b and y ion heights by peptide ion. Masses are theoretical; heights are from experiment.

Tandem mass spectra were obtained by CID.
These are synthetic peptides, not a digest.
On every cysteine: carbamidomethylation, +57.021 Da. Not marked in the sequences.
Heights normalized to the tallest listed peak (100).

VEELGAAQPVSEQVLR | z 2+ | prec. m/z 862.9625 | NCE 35
MZ=288.203|INT=2 y2
MZ=358.161|INT=5 b3
MZ=387.271|INT=3 y3
MZ=464.267|INT=1 y8²⁺
MZ=471.245|INT=5 b4
MZ=515.330|INT=6 y4
MZ=528.266|INT=2 b5
MZ=599.304|INT=10 b6
MZ=627.844|INT=2 y12²⁺
MZ=644.373|INT=4 y5
MZ=670.341|INT=17 b7
MZ=684.386|INT=7 y13²⁺
MZ=731.405|INT=15 y6
MZ=748.907|INT=9 y14²⁺
MZ=798.399|INT=48 b8
MZ=830.473|INT=3 y7
MZ=927.526|INT=100 y8
MZ=994.520|INT=6 b10
MZ=1055.584|INT=31 y9
MZ=1081.552|INT=1 b11
MZ=1126.621|INT=19 y10
MZ=1197.659|INT=6 y11
MZ=1210.595|INT=2 b12
MZ=1254.680|INT=15 y12
MZ=1338.654|INT=2 b13
MZ=1437.722|INT=3 b14
MZ=1550.806|INT=4 b15

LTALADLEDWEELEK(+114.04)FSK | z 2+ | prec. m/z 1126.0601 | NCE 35
MZ=381.213|INT=22 y3
MZ=399.260|INT=3 b4
MZ=470.297|INT=8 b5
MZ=585.324|INT=14 b6
MZ=623.351|INT=40 y4
MZ=698.408|INT=12 b7
MZ=712.838|INT=5 y10²⁺
MZ=752.394|INT=37 y5
MZ=777.360|INT=2 y11²⁺
MZ=827.451|INT=15 b8
MZ=833.902|INT=3 y12²⁺
MZ=865.478|INT=39 y6
MZ=891.415|INT=7 y13²⁺
MZ=926.934|INT=16 y14²⁺
MZ=935.957|INT=4 b15²⁺
MZ=942.478|INT=24 b9
MZ=983.476|INT=19 y15²⁺
MZ=994.520|INT=59 y7
MZ=1018.994|INT=32 y16²⁺
MZ=1053.007|INT=8 b17²⁺
MZ=1069.518|INT=54 y17²⁺
MZ=1128.557|INT=2 b10
MZ=1257.600|INT=14 b11
MZ=1309.642|INT=79 y9
MZ=1386.642|INT=9 b12
MZ=1424.669|INT=100 y10
MZ=1499.726|INT=8 b13
MZ=1553.712|INT=83 y11
MZ=1628.769|INT=13 b14
MZ=1666.796|INT=40 y12
MZ=1781.823|INT=57 y13
MZ=1852.860|INT=35 y14
MZ=1870.907|INT=18 b15
MZ=1965.944|INT=2 y15

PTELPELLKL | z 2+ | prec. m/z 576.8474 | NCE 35
MZ=199.108|INT=14 b2
MZ=260.197|INT=26 y2
MZ=328.150|INT=25 b3
MZ=356.734|INT=1 y6²⁺
MZ=373.281|INT=8 y3
MZ=413.276|INT=16 y7²⁺
MZ=441.234|INT=44 b4
MZ=477.797|INT=2 y8²⁺
MZ=486.365|INT=17 y4
MZ=511.300|INT=4 b9²⁺
MZ=528.321|INT=2 y9²⁺
MZ=538.287|INT=4 b5
MZ=615.408|INT=2 y5
MZ=667.330|INT=9 b6
MZ=712.460|INT=100 y6
MZ=780.414|INT=21 b7
MZ=825.544|INT=28 y7
MZ=893.498|INT=64 b8
MZ=954.587|INT=52 y8
MZ=1021.593|INT=6 b9
MZ=1055.635|INT=19 y9

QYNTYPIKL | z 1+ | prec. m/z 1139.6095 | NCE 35
MZ=373.281|INT=1 y3
MZ=406.172|INT=2 b3
MZ=470.334|INT=100 y4
MZ=507.220|INT=5 b4
MZ=633.397|INT=19 y5
MZ=670.283|INT=19 b5
MZ=734.445|INT=12 y6
MZ=767.336|INT=1 b6
MZ=848.488|INT=20 y7
MZ=880.420|INT=8 b7
MZ=1008.515|INT=7 b8
MZ=1011.551|INT=5 y8

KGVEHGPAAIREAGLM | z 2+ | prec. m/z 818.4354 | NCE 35
MZ=263.142|INT=4 y2
MZ=285.192|INT=2 b3
MZ=391.201|INT=2 y4
MZ=414.235|INT=11 b4
MZ=424.225|INT=1 b9²⁺
MZ=430.737|INT=1 y8²⁺
MZ=480.767|INT=4 b10²⁺
MZ=514.781|INT=3 y10²⁺
MZ=520.244|INT=2 y5
MZ=543.292|INT=1 y11²⁺
MZ=551.294|INT=39 b5
MZ=558.817|INT=2 b11²⁺
MZ=608.315|INT=17 b6
MZ=611.822|INT=13 y12²⁺
MZ=623.339|INT=14 b12²⁺
MZ=658.857|INT=21 b13²⁺
MZ=676.345|INT=30 y6
MZ=687.368|INT=16 b14²⁺
MZ=705.368|INT=1 b7
MZ=725.877|INT=13 y14²⁺
MZ=743.910|INT=72 b15²⁺
MZ=754.388|INT=96 y15²⁺
MZ=776.405|INT=10 b8
MZ=789.429|INT=19 y7
MZ=847.442|INT=12 b9
MZ=860.466|INT=13 y8
MZ=931.503|INT=4 y9
MZ=960.526|INT=10 b10
MZ=1028.556|INT=67 y10
MZ=1085.577|INT=100 y11
MZ=1116.627|INT=5 b11
MZ=1222.636|INT=58 y12
MZ=1245.670|INT=2 b12
MZ=1316.707|INT=2 b13
MZ=1351.679|INT=9 y13
MZ=1450.747|INT=1 y14
MZ=1507.769|INT=4 y15

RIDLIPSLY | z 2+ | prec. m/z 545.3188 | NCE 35
MZ=182.081|INT=6 y1
MZ=295.165|INT=4 y2
MZ=398.240|INT=4 b7²⁺
MZ=454.782|INT=11 b8²⁺
MZ=479.250|INT=88 y4
MZ=498.303|INT=2 b4
MZ=592.334|INT=2 y5
MZ=611.388|INT=100 b5
MZ=795.472|INT=7 b7
MZ=908.556|INT=17 b8

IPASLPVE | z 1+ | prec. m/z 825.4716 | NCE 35
MZ=282.181|INT=2 b3
MZ=344.182|INT=39 y3
MZ=369.213|INT=39 b4
MZ=457.266|INT=9 y4
MZ=482.297|INT=100 b5
MZ=544.298|INT=3 y5
MZ=579.350|INT=3 b6
MZ=615.335|INT=2 y6
MZ=678.419|INT=33 b7
MZ=712.388|INT=16 y7

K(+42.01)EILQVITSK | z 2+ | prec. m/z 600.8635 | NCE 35
MZ=234.145|INT=7 y2
MZ=300.155|INT=33 b2
MZ=335.193|INT=36 y3
MZ=394.747|INT=6 y7²⁺
MZ=413.239|INT=46 b3
MZ=448.277|INT=26 y4
MZ=484.295|INT=1 b8²⁺
MZ=526.324|INT=11 b4
MZ=527.811|INT=2 b9²⁺
MZ=547.345|INT=24 y5
MZ=654.382|INT=8 b5
MZ=675.404|INT=35 y6
MZ=753.451|INT=19 b6
MZ=788.488|INT=75 y7
MZ=866.535|INT=21 b7
MZ=901.572|INT=100 y8
MZ=967.582|INT=5 b8
MZ=1030.614|INT=9 y9
MZ=1054.614|INT=2 b9

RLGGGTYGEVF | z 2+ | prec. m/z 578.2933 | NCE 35
MZ=166.086|INT=3 y1
MZ=265.155|INT=10 y2
MZ=446.220|INT=16 b9²⁺
MZ=451.219|INT=2 y4
MZ=495.754|INT=100 b10²⁺
MZ=542.305|INT=3 b6
MZ=614.282|INT=2 y5
MZ=705.368|INT=6 b7
MZ=762.389|INT=2 b8
MZ=891.432|INT=37 b9
MZ=990.500|INT=24 b10